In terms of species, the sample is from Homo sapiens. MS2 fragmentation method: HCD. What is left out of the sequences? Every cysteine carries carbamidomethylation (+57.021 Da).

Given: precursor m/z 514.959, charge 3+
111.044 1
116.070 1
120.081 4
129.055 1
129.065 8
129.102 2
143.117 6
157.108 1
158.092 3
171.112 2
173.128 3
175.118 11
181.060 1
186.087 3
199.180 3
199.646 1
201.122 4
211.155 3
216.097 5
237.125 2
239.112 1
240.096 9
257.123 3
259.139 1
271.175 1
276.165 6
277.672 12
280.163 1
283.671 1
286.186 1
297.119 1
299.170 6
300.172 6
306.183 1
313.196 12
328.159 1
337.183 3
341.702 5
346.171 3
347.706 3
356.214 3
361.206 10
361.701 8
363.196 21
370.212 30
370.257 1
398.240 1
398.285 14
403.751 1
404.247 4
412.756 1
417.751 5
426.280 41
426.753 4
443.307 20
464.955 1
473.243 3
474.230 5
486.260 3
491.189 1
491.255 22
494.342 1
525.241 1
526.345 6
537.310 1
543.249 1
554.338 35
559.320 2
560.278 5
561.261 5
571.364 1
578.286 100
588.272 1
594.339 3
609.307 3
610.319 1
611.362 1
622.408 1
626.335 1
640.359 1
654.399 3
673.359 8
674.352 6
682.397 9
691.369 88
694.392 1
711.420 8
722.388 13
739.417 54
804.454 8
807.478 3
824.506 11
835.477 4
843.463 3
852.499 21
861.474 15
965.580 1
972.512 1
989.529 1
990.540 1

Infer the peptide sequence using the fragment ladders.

In neutral form, the 3+ precursor at m/z 514.959 has a mass of 1541.855 Da.

Here is the y series, read from the C-terminus and starting from water plus a proton (19.018):
y1 175.118: +156.100 = R
y2 276.165: +101.047 = T
y3 363.196: +87.031 = S
y4 491.255: +128.059 = Q
y5 578.286: +87.031 = S
y6 691.369: +113.083 = L/I
y7 804.454: +113.085 = L/I
y8 861.474: +57.020 = G
y9 989.529: +128.055 = Q
Intact peptide (MH+) less the final y ion: 553.33 = unidentified residues

b fragments, read from the N-terminus, starting with one proton (1.007):
b ion 313.196: +312.189 = a gap consistent with R + R
b ion 426.280: +113.084 = L/I
b ion 554.338: +128.058 = Q
b ion 682.397: +128.059 = Q
b ion 739.417: +57.020 = G
b ion 852.499: +113.082 = L/I
b ion 965.580: +113.081 = L/I

That gives <gap 312.189>LQQGLLSQSTR; these steps do not settle the rest. L stands for leucine or isoleucine, which have the same mass.

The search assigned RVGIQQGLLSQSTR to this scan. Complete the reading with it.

RVG accounts for the 312.189 gap (calc. 312.191).
Calculated mass 1541.864 Da; observed 1541.855 Da.

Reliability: 0.99
Fragment ions: {"b(2)-NH3^2+": 120.081, "int. GI-CO": 143.117, "y(1)-H2O": 157.108, "y(1)-NH3": 158.092, "int. GI": 171.112, "int. LS-CO": 173.128, "y(1)": 175.118, "int. QG": 186.087, "int. LS": 201.122, "int. SQ": 216.097, "y(4)-H2O^2+": 237.125, "int. QQ": 257.123, "y(2)-NH3": 259.139, "y(2)": 276.165, "b(5)^2+": 277.672, "int. GIQ": 299.170, "b(3)": 313.196, "y(6)-H2O^2+": 337.183, "b(6)^2+": 341.702, "y(3)-NH3": 346.171, "b(7)-H2O^2+": 361.206, "b(7)-NH3^2+": 361.701, "y(3)": 363.196, "b(7)^2+": 370.212, "int. VGIQ": 398.240, "a(4)": 398.285, "b(8)-H2O^2+": 417.751, "b(4)": 426.280, "b(8)^2+": 426.753, "y(4)-H2O": 473.243, "y(4)-NH3": 474.230, "y(9)-H2O^2+": 486.260, "y(4)": 491.255, "a(5)": 526.345, "b(5)-NH3": 537.310, "b(5)": 554.338, "y(5)-H2O": 560.278, "y(5)-NH3": 561.261, "y(5)": 578.286, "a(6)": 654.399, "y(6)-H2O": 673.359, "b(6)": 682.397, "y(6)": 691.369, "a(7)": 711.420, "b(7)-NH3": 722.388, "b(7)": 739.417, "y(7)": 804.454, "a(8)": 824.506, "b(8)-NH3": 835.477, "y(8)-H2O": 843.463, "b(8)": 852.499, "y(8)": 861.474, "b(9)": 965.580, "y(9)-NH3": 972.512, "y(9)": 989.529}